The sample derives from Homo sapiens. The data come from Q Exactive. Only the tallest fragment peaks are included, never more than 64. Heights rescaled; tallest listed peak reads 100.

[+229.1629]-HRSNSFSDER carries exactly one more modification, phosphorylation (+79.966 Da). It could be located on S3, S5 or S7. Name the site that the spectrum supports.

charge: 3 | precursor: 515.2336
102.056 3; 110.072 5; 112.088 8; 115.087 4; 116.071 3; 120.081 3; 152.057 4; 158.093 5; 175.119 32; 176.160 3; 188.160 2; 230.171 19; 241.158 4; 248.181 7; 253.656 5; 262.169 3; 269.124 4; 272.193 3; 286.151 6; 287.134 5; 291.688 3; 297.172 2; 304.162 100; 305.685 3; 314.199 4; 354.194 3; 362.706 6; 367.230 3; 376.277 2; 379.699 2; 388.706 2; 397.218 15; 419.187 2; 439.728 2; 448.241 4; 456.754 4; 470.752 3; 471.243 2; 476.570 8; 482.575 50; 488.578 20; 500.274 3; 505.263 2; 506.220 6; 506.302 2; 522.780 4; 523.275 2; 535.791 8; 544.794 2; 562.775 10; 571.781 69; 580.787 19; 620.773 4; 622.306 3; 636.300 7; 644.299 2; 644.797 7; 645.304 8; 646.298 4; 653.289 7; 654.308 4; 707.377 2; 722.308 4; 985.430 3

The modification is assigned to S5: [+229.1629]-HRSNS[+79.9663]FSDER. The modification must be on S5, not on S3, to fit b3++ at 305.685 and b4++ at 362.706. y4 at 506.220 and y5 at 653.289 can be matched with the modification on S5, but not with it on S7.

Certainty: firm
Fragment assignments: 304.162 (y2) | 571.781 (b8-H3PO4++) | 482.575 (parent-H3PO4+++) | 175.119 (y1) | 230.171 (intact tag) | 397.218 (b5-H3PO4++) | 112.088 (R-NH3 immonium) | 636.300 (b9-H3PO4++) | 653.289 (y5) | 506.220 (y4) | 362.706 (b4++) | 286.151 (y2-H2O) | 110.072 (H immonium) | 158.093 (y1-NH3) | 287.134 (y2-NH3) | 253.656 (b2-NH3++) | 722.308 (y6-H3PO4) | 620.773 (b8++) | 367.230 (b1) | 305.685 (b3++) | 120.081 (F immonium) | 262.169 (b2++) | 102.056 (E immonium) | 470.752 (b6-H3PO4++) | 354.194 (b4-NH3++) | 297.172 (b3-NH3++) | 506.302 (b2-NH3) | 419.187 (y3) | 707.377 (b4-NH3)